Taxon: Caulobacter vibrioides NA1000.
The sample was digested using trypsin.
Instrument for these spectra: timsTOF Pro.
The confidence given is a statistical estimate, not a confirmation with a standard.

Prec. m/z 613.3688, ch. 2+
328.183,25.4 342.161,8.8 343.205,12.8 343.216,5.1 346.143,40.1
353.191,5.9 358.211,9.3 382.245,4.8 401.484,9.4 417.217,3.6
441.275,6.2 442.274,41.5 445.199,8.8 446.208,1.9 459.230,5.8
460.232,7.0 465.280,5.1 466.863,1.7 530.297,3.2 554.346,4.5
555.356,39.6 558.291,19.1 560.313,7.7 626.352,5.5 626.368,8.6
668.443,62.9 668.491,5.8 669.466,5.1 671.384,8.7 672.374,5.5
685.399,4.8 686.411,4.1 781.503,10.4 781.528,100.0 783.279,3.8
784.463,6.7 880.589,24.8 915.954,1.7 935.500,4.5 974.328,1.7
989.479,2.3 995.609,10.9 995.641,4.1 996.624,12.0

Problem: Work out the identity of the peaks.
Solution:
343.21  y3
442.27  y4
555.36  y5
668.44  y6
781.53  y7
880.59  y8
995.61  y9
346.14  b3
558.29  b5
671.38  b6
784.46  b7
530.30  a5
328.18  DVL internal

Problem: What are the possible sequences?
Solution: MVDVLLLVPAR
Estimated confidence: 0.99

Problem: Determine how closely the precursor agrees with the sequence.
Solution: We calculate m/z 613.3705, so the error is -2.7 ppm.

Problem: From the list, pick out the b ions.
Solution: b3, b5, b6 and b7.